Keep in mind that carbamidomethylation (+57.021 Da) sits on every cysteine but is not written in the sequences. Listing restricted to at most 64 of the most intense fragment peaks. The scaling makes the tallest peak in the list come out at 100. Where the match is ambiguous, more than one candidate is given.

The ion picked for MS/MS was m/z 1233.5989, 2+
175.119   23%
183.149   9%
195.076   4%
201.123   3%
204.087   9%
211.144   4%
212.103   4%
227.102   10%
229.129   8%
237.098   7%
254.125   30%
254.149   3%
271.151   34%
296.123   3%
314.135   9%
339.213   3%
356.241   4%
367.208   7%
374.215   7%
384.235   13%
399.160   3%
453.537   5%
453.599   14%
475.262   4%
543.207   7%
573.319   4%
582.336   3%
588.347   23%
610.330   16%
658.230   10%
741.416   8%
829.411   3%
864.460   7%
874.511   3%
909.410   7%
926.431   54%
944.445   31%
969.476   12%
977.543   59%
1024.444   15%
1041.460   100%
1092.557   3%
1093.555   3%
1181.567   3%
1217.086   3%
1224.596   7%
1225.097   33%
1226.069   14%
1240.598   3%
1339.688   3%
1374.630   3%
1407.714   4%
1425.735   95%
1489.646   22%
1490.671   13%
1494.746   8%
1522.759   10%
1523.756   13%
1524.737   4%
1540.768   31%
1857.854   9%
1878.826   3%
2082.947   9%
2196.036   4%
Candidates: {"NRIPESGGDN(+0.98)SVFDIFELTGAAR": 0.99}
Mods: deamidation on N10; Chemical formula: C106H164N30O38; Mass error: +0.4 ppm; Cleavages seen: 12 of 22; From protein: Thrombospondin-1 (THBS1, P07996); Protein's organism: Homo sapiens; Neutral mass: 2465.183 Da
Interpreted peaks:
| m/z | ion |
|---|---|
| 175.12 | y1 |
| 374.22 | y4 |
| 475.26 | y5 |
| 588.35 | y6 |
| 864.46 | y8 |
| 977.54 | y9 |
| 1092.56 | y10 |
| 1425.74 | y13 |
| 1540.77 | y14 |
| 2082.95 | y20 |
| 2196.04 | y21 |
| 271.15 | b2 |
| 384.24 | b3 |
| 610.33 | b5 |
| 926.43 | b9 |
| 1041.46 | b10 |
| 1374.63 | b13 |
| 1489.65 | b14 |
| 1878.83 | b17 |
| 229.13 | y2-NH3 |
| 1407.71 | y13-H2O |
| 1522.76 | y14-H2O |
| 1523.76 | y14-NH3 |
| 254.13 | b2-NH3 |
| 367.21 | b3-NH3 |
| 909.41 | b9-NH3 |
| 1024.44 | b10-NH3 |
| 356.24 | a3 |
| 582.34 | a5 |
| 1224.60 | prec-H2O++ |
| 1225.10 | prec-NH3++ |
| 183.15 | int. IP-CO |
| 211.14 | int. IP |
| 227.10 | int. PE |
| 296.12 | int. PES-H2O |
| 314.14 | int. PES |
| 543.21 | int. PESGGD |
| 1093.56 | y10 M+1 |

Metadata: Sample from Homo sapiens. Sample conditions: health: Merkel cell carcinoma; material: extracellular vesicles (exosomes) from cell culture; strain: MCC13. Ions fragmented via HCD.